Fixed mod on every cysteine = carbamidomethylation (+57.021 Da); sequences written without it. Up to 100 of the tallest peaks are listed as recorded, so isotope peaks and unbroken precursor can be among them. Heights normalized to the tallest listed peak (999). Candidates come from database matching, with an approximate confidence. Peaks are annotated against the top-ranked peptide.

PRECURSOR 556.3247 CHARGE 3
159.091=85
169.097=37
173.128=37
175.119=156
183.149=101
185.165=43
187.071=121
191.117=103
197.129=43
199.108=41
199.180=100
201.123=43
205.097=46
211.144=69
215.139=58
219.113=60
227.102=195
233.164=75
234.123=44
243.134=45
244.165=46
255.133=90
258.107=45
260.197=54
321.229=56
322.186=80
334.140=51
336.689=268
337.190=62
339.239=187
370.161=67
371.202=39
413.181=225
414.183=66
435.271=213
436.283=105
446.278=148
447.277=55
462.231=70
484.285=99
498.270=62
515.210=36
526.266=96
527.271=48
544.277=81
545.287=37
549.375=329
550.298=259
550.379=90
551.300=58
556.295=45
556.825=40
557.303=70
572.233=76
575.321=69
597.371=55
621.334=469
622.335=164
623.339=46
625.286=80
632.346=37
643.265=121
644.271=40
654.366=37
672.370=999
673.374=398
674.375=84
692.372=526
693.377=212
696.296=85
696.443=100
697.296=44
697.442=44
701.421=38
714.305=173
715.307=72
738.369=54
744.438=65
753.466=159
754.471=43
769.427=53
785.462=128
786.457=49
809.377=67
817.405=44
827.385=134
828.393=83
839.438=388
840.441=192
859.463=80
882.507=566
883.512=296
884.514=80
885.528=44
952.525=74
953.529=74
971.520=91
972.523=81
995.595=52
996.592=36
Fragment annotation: 260.197 y2 +LK, 446.278 y3 +W, 575.321 y4 +E, 672.370 y5 +P, 336.689 y5^2+, 785.462 y6 +I, 971.520 y8 +GE, 339.239 b3 +KPI, 549.375 b5 +PL, 696.443 b6 +F, 753.466 b7 +G, 882.507 b8 +E, 995.595 b9 +I, 654.366 y5-H2O, 321.229 b3-H2O, 334.140 internal-FGE, 413.181 internal-PEW, 526.266 internal-IPEW, 544.277 internal-PLFGE, 159.091 Imm-W, 337.190 y5^2+ iso1, 414.183 internal-PEW iso1, 447.277 y3 iso1, 527.271 internal-IPEW iso1, 550.379 b5 iso1, 673.374 y5 iso1, 674.375 y5 iso2, 697.442 b6 iso1, 754.471 b7 iso1, 883.512 b8 iso1, 884.514 b8 iso2, 972.523 y8 iso1, 996.592 b9 iso1
Best candidate: KPIPLFGEIPEWLK (confidence 0.99)
Chemical formula: C83H127N17O19; Intensity explained: 44%; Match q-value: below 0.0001; Taxon: Aquifex aeolicus; Order not shown by the fragments: K1-I3, P4-L5, L13-K14
Probably mixed in: AGAGGEEAALFAADLFR (3+), giving 175.119 y1, 322.186 y2, 435.271 y3, 550.298 y4, 572.233 b7, 621.334 y5, 643.265 b8, 692.372 y6, 714.305 b9, 827.385 b10, 839.438 y7, 952.525 y8

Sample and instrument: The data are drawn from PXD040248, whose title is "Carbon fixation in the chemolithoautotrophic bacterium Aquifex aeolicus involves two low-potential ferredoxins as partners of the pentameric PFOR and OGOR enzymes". The sample comes from Aquifex aeolicus. Experimental condition: strain: VF5; material: cells; medium: SME mineral medium with thiosulfate under H2/CO2; time: late exponential phase; extract: total protein extract (5% SDS), S-Trap digestion. Protein digestion was performed with trypsin. MS instrument: Q Exactive | fragmentation: HCD.